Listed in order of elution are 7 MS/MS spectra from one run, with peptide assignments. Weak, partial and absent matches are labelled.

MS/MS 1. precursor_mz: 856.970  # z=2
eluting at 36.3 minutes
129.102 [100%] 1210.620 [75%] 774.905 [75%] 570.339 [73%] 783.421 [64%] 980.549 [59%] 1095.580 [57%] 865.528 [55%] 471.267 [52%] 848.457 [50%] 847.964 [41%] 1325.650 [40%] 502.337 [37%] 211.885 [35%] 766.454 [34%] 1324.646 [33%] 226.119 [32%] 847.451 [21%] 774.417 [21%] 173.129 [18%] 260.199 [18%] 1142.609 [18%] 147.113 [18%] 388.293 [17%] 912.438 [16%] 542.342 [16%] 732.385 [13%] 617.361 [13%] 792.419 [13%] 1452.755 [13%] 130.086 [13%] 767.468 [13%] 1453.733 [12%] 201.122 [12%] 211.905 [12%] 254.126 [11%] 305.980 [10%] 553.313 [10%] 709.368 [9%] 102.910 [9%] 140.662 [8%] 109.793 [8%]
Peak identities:
- 147.113: y1
- 260.199: y2
- 388.293: y3
- 502.337: y4
- 617.361: y5
- 732.385: y6
- 1142.609: y10
- 201.122: b2
- 471.267: b4
- 570.339: b5
- 766.454: b7
- 865.528: b8
- 980.549: b9
- 1095.580: b10
- 1210.620: b11
- 1324.646: b12
- 1452.755: b13
- 783.421: b14^2
- 129.102: y1-H2O
- 130.086: y1-NH3
- 553.313: b5-NH3
- 774.417: b14-H2O^2
- 774.905: b14-NH3^2
- 173.129: a2
- 542.342: a5
- 847.451: precursor-H2O^2
- 847.964: precursor-NH3^2
- 1325.650: b12 M+1
Sequence: SINRVPVVDDDNKLK isolated at M+1
Assignment confidence: very strong
Alternatives: none

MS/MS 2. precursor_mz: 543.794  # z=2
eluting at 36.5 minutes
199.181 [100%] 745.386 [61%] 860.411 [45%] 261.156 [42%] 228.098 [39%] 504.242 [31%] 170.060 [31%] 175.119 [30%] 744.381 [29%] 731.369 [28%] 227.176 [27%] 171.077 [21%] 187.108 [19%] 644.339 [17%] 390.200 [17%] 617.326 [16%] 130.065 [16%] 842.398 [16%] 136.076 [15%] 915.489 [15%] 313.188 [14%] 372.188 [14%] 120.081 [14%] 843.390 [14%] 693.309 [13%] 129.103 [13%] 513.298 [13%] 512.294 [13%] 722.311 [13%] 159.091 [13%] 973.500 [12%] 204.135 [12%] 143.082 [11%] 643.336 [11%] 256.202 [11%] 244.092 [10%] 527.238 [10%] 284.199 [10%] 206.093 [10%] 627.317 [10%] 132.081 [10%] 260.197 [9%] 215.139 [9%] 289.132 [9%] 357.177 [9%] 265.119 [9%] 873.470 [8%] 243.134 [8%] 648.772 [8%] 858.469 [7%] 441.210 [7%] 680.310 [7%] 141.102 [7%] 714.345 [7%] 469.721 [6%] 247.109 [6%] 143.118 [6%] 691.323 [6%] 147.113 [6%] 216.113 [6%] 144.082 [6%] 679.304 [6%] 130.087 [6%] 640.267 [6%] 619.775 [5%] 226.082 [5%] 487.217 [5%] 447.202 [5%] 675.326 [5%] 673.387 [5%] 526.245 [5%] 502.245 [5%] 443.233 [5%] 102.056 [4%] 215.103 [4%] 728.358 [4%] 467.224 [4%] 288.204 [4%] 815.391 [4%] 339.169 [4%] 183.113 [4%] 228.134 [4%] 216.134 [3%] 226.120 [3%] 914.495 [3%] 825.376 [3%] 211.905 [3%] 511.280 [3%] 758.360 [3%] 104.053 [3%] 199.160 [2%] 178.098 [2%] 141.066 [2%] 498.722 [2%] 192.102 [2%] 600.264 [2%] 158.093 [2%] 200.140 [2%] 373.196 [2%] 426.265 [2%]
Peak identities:
- 147.113: y1
- 204.135: y2
- 390.200: y3
- 504.242: y4
- 617.326: y5
- 731.369: y6
- 860.411: y7
- 973.500: y8
- 227.176: b2
- 129.103: y1-H2O
- 130.087: y1-NH3
- 187.108: y2-NH3
- 372.188: y3-H2O
- 487.217: y4-NH3
- 714.345: y6-NH3
- 842.398: y7-H2O
- 843.390: y7-NH3
- 199.181: a2
- 339.169: int LEN-H2O
- 357.177: int LEN
- 102.056: immonium E
Sequence: LLENLNE[Carbamidomethyl]GK
Assignment confidence: moderate
Alternatives: none

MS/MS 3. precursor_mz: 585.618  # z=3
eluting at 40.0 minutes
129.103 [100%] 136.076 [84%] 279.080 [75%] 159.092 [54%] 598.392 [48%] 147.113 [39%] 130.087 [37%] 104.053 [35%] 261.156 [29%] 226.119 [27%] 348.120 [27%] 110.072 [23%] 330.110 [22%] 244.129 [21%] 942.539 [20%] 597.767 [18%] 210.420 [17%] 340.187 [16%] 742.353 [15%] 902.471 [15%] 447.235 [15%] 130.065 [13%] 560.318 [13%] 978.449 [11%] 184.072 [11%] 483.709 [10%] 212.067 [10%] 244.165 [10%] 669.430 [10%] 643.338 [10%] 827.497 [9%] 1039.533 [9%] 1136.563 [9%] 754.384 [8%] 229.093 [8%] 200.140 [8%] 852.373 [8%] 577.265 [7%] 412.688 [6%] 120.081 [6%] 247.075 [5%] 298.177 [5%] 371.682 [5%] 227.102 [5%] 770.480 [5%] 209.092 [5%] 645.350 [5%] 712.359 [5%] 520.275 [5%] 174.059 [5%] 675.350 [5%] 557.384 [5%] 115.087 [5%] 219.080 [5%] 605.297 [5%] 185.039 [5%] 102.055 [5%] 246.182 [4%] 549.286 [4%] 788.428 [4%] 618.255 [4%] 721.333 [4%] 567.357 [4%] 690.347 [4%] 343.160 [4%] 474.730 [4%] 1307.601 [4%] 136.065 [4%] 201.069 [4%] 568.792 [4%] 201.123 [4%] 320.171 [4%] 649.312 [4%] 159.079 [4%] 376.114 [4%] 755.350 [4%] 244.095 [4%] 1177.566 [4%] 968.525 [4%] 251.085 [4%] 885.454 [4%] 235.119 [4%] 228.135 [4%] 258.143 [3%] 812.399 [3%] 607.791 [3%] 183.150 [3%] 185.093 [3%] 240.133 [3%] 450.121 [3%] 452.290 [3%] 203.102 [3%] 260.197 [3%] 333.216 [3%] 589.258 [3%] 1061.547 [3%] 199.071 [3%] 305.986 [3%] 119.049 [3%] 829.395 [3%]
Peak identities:
- 147.113: y1
- 261.156: y2
- 447.235: y3
- 560.318: y4
- 675.350: y5
- 788.428: y6
- 902.471: y7
- 1039.533: y8
- 520.275: y8^2
- 568.792: y9^2
- 690.347: y11^2
- 754.384: y12^2
- 247.075: b2
- 618.255: b5
- 852.373: b7
- 483.709: b8^2
- 597.767: b10^2
- 1307.601: b11
- 129.103: y1-H2O
- 130.087: y1-NH3
- 244.129: y2-NH3
- 885.454: y7-NH3
- 244.095: b4-NH3^2
- 589.258: b10-NH3^2
- 219.080: a2
- 343.160: int NID
- 102.055: immonium E
- 104.053: immonium M
- 110.072: immonium H
- 159.092: immonium W
Sequence: MDKENPHNIDIWNK isolated at M+1
Assignment confidence: very strong
Alternatives: none

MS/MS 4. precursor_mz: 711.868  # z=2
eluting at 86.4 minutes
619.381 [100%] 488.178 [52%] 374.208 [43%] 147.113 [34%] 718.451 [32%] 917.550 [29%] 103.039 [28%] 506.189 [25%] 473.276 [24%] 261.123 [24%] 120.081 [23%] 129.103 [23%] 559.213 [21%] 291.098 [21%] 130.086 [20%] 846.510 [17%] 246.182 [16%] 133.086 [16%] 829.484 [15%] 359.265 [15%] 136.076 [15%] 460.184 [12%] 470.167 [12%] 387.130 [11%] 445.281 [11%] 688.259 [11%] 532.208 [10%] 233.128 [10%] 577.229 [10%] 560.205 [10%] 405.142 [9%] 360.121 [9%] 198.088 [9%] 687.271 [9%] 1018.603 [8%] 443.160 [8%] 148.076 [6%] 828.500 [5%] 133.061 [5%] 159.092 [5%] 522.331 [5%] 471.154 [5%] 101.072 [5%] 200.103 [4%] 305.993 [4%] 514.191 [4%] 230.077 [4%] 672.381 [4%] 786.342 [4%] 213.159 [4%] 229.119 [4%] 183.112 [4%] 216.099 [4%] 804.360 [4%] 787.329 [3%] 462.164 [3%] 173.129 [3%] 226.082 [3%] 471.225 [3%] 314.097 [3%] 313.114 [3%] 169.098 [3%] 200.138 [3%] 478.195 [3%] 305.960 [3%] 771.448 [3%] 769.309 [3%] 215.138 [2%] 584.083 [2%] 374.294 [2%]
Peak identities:
- 147.113: y1
- 246.182: y2
- 359.265: y3
- 522.331: y4
- 619.381: y5
- 718.451: y6
- 846.510: y7
- 917.550: y8
- 1018.603: y9
- 291.098: b2
- 405.142: b3
- 506.189: b4
- 577.229: b5
- 804.360: b7
- 129.103: y1-H2O
- 130.086: y1-NH3
- 829.484: y7-NH3
- 387.130: b3-H2O
- 488.178: b4-H2O
- 559.213: b5-H2O
- 560.205: b5-NH3
- 687.271: b6-H2O
- 688.259: b6-NH3
- 786.342: b7-H2O
- 787.329: b7-NH3
- 148.076: a1
- 478.195: a4
- 198.088: int NT-H2O
- 200.103: int AQ
- 213.159: int LV
- 216.099: int NT
- 230.077: int DN
- 233.128: int PY-CO
- 261.123: int PY
- 374.208: int PYL
- 473.276: int VPYL
- 101.072: immonium Q
- 120.081: immonium F
- 136.076: immonium Y
Sequence: [Formyl]-FDNTAQVPYLVK
Assignment confidence: moderate
Alternatives: none

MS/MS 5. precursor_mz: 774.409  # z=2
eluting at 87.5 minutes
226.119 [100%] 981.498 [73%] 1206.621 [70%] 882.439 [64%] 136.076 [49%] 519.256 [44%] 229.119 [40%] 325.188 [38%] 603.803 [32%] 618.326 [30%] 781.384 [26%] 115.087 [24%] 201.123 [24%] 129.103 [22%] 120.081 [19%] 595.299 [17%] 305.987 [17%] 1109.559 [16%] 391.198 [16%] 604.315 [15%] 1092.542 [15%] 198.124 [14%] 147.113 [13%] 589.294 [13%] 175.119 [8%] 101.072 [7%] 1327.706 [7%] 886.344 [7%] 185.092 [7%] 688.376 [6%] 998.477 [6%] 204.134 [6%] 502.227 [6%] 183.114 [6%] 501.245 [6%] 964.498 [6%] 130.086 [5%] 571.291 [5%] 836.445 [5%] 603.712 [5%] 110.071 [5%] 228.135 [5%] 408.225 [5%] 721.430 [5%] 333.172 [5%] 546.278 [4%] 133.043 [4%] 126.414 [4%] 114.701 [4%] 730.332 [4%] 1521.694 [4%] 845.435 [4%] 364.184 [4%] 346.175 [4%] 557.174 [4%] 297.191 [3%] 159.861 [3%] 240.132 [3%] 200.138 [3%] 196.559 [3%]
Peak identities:
- 147.113: y1
- 391.198: y3
- 519.256: y4
- 618.326: y5
- 781.384: y6
- 882.439: y7
- 981.498: y8
- 1109.559: y9
- 1206.621: y10
- 603.803: y10^2
- 229.119: b2
- 129.103: y1-H2O
- 130.086: y1-NH3
- 501.245: y4-H2O
- 502.227: y4-NH3
- 1092.542: y9-NH3
- 546.278: y9-H2O^2
- 595.299: y10-NH3^2
- 201.123: a2
- 198.124: int PQ-CO
- 200.138: int QV-CO
- 226.119: int PQ
- 228.135: int QV
- 325.188: int PQV
- 589.294: int PQVTY
- 101.072: immonium Q
- 120.081: immonium F
- 136.076: immonium Y
Sequence: LDIPQVTYVQD[Dehydrated]FK
Assignment confidence: strong
Alternatives: none

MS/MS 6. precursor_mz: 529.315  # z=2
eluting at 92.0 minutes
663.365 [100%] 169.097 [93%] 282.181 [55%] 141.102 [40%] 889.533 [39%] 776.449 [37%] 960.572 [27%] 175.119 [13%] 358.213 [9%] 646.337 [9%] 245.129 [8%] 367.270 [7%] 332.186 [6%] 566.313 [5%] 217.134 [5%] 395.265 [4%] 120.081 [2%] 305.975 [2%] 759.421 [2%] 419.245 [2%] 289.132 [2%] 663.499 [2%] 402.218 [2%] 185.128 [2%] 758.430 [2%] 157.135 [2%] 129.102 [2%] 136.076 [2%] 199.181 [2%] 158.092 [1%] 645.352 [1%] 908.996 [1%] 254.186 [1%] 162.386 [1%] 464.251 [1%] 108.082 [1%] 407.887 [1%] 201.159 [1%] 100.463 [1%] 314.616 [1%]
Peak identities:
- 175.119: y1
- 419.245: y3
- 566.313: y4
- 663.365: y5
- 332.186: y5^2
- 776.449: y6
- 889.533: y7
- 960.572: y8
- 169.097: b2
- 282.181: b3
- 395.265: b4
- 158.092: y1-NH3
- 289.132: y2-NH3
- 402.218: y3-NH3
- 646.337: y5-NH3
- 759.421: y6-NH3
- 141.102: a2
- 254.186: a3
- 367.270: a4
- 157.135: int AI-CO
- 185.128: int AI
- 217.134: int PF-CO
- 245.129: int PF
- 358.213: int LPF
- 120.081: immonium F
Sequence: PAILPFLMR
Assignment confidence: very strong
Alternatives: none

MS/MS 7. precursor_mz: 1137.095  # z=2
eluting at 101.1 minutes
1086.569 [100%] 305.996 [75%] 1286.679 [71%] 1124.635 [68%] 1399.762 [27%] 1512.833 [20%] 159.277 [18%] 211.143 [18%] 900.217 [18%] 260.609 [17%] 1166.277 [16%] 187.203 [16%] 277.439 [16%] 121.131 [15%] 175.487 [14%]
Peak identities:
- 1086.569: y9
- 1286.679: y11
- 1399.762: y12
- 1512.833: y13
- 211.143: int LP
Sequence: VSSELDEIISLPEETIEQLK isolated at M+1
Assignment confidence: weak
Alternatives: none

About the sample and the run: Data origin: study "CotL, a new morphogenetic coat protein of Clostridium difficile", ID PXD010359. The sample was taken from Clostridioides difficile 630. The protein sample was treated with trypsin for digestion. Acquisition details: instrument Q Exactive HF, fragmentation HCD.